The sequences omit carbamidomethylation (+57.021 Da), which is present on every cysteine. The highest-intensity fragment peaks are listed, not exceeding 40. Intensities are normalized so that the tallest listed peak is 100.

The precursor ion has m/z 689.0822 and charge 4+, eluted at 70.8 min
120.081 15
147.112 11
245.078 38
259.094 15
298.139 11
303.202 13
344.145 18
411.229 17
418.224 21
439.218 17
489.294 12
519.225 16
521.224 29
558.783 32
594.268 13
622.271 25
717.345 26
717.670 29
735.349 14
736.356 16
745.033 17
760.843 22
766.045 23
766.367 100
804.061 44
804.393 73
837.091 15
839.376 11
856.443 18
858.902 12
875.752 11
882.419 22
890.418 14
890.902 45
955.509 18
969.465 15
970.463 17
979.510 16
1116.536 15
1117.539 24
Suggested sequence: EDVIFNRVPYLECSTEHVM[+15.9949]N[+0.9840]GVK 80%; anything else 20%
Observed mass: 2752.300 Da
Identified fragments:
y1 147.11
y3 303.20
y4 418.22
y13(2+) 760.84
y15(2+) 890.90
y15(3+) 594.27
y18(3+) 717.35
y19(3+) 766.37
y20(3+) 804.06
y21(3+) 837.09
b2 245.08
b3 344.15
y15-CH4SO(2+) 858.90
b4-H2O 439.22
b7-H2O 856.44
b8-H2O 955.51
imm(F) 120.08
y20(3+) M+1 804.39

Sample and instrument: Proteolytic enzyme: trypsin. Mass spectrometer Orbitrap Fusion Lumos, fragmentation HCD.